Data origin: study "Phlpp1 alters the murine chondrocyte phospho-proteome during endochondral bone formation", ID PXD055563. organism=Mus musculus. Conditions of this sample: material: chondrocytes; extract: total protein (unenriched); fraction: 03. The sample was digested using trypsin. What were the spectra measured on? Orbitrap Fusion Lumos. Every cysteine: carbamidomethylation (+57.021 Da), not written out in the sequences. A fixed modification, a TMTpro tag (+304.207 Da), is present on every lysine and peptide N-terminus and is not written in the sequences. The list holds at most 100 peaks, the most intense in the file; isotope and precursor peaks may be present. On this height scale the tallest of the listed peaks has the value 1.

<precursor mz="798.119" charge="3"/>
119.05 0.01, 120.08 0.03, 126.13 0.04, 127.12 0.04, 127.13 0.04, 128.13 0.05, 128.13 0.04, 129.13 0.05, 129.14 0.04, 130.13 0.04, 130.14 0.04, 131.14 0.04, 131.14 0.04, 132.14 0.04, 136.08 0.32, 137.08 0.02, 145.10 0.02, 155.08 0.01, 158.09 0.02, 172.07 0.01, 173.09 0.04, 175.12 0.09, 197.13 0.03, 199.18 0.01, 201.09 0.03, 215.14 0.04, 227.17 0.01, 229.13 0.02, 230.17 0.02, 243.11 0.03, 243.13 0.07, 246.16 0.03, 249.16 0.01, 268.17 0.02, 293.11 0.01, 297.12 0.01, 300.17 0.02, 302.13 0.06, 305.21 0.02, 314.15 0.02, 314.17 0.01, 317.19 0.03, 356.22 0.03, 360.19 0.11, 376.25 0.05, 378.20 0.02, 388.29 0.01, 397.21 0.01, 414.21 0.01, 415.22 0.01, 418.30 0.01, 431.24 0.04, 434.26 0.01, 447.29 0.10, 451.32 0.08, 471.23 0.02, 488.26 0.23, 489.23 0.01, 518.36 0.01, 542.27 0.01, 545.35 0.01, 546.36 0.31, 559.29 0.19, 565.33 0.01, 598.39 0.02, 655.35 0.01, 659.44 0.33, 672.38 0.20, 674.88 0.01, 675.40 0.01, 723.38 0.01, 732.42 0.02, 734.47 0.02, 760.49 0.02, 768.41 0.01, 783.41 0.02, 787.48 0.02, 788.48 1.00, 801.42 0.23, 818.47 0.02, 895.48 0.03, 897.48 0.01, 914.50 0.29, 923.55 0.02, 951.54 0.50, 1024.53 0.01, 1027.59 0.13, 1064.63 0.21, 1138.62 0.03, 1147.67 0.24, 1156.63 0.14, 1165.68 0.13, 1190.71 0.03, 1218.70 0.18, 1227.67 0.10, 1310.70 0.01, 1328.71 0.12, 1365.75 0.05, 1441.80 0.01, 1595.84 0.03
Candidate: AAVLEYLTAEILELAGNAAR (prob. 99%)
Formula: C101[13C]7H179N25[15N]2O33; Theoretical neutral mass: 2391.3334 Da; Intensity explained: 93%; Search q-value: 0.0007; Precursor neutral mass: 2391.335 Da; Cleavage: one end was not made by the enzyme; Order not shown by the fragments: none
Annotated peaks: 788.48 is b5; 951.54 is b6; 659.44 is b4; 136.08 is immonium Y; 546.36 is b3; 914.50 is y9; 1147.67 is b8-H2O; 488.26 is y5; 801.42 is y8; 1064.63 is b7; 672.38 is y7; 559.29 is y6; 1218.70 is b9-H2O; 1156.63 is y11; 1027.59 is y10; 1165.68 is b8; 1328.71 is y13; 360.19 is YLT-H2O internal; 1227.67 is y12; 447.29 is b2; 175.12 is y1; 243.13 is LE internal; 302.13 is TAE internal; 129.13 is tag reporter; 1365.75 is b10; 376.25 is b1; 128.13 is tag reporter; 130.14 is tag reporter; 127.13 is tag reporter; 129.14 is tag reporter; 128.13 is tag reporter; 173.09 is TA internal; 126.13 is tag reporter; 131.14 is tag reporter; 130.13 is tag reporter; 131.14 is tag reporter; 127.12 is tag reporter; 431.24 is y4; 215.14 is LT internal; 132.14 is tag reporter; 243.11 is AGN internal; 246.16 is y2; 201.09 is AE internal; 197.13 is LT-H2O internal; 356.22 is EIL internal; 317.19 is y3; 1138.62 is y11-H2O; 760.49 is a5; 923.55 is a6; 783.41 is y8-H2O; 471.23 is y5-NH3; 137.08 is immonium Y M+1; 305.21 is intact tag; 158.09 is y1-NH3; 145.10 is TA-CO internal; 300.17 is y3-NH3; 229.13 is y2-NH3; 314.15 is AGNA internal; 378.20 is YLT internal; 1441.80 is y14; 518.36 is a3; 415.22 is LTAE internal; 314.17 is AEI internal; 414.21 is y4-NH3; 199.18 is IL-CO internal; 293.11 is EY internal; 227.17 is IL internal; 542.27 is y6-NH3; 655.35 is y7-NH3; 897.48 is y9-NH3; 155.08 is TA-H2O internal; 172.07 is GN internal; 1310.70 is y13-H2O